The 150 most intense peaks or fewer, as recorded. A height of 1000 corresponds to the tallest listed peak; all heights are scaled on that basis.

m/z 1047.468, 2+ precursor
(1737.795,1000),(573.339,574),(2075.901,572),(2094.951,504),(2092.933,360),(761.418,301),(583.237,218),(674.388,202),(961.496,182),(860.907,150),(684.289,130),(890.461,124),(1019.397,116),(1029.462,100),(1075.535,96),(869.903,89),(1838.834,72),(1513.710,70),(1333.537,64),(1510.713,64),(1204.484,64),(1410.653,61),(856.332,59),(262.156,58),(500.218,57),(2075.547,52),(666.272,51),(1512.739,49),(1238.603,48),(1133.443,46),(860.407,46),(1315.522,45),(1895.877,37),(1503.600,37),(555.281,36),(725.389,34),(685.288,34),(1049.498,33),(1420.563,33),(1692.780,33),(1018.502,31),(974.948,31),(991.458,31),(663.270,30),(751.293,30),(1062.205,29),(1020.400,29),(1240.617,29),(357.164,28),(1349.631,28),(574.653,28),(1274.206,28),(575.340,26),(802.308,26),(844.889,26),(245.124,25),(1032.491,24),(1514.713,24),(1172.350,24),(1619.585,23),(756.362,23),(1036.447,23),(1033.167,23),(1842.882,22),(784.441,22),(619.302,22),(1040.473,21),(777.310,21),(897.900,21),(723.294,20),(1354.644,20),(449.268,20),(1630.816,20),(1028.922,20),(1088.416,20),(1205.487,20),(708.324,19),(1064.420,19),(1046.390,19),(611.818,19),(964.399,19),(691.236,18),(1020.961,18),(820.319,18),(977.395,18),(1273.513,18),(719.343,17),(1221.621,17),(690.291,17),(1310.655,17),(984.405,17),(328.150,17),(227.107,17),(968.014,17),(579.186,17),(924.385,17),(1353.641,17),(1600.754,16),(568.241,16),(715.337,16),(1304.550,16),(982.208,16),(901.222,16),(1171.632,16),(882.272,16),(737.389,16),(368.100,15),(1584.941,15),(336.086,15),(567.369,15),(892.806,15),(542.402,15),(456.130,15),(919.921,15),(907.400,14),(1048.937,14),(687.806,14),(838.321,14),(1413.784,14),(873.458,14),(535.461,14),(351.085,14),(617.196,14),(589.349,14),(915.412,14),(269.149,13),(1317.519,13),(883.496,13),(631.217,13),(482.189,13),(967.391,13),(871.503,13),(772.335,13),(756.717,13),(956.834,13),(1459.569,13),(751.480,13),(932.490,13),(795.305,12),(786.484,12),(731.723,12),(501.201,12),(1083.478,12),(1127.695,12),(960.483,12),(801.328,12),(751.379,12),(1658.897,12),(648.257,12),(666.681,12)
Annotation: y2 = 262.156; y5 = 573.339; y6 = 674.388; y7 = 761.418; y8 = 890.461; y9 = 961.496; y10 = 1075.535; y11 = 1238.603; y12 = 1353.641; y13 = 1410.653; y14²⁺ = 756.362; y16 = 1737.795; y17 = 1838.834; y17²⁺ = 919.921; y18 = 1895.877; b6 = 583.237; b7 = 684.289; b9 = 856.332; b10 = 1019.397; b11 = 1133.443; b12 = 1204.484; b13 = 1333.537; b14 = 1420.563; y2-NH3 = 245.124; y16-H2O²⁺ = 860.407; y16-NH3²⁺ = 860.907; b7-H2O = 666.272; b8-H2O = 723.294; b9-H2O = 838.321; b13-H2O = 1315.522; b15-H2O = 1503.600; internal TPE = 328.150; b7 isotope = 685.288; b10 isotope = 1020.400; b12 isotope = 1205.487; y12 isotope = 1354.644
Possible peptides: {"[-17.0265]-QSGTPETGDYNAESTPTLSR": "99%"}
Formula: C86H132N24O37 | Calculated mass: 2092.9185 Da | Explained intensity: 51%

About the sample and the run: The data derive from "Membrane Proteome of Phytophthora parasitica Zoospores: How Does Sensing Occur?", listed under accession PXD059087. The material is from Phytophthora nicotianae. Sample details: material: zoospore flagella membrane fraction; time: zoospore stage; medium: V8 liquid medium, then 2% water agar for 7 days, zoospores released in water; extract: membrane-enriched (Mem-PER), SDS-PAGE gel band in-gel tryptic digest. The digest was prepared with trypsin. Mass spectrometer used: timsTOF Pro.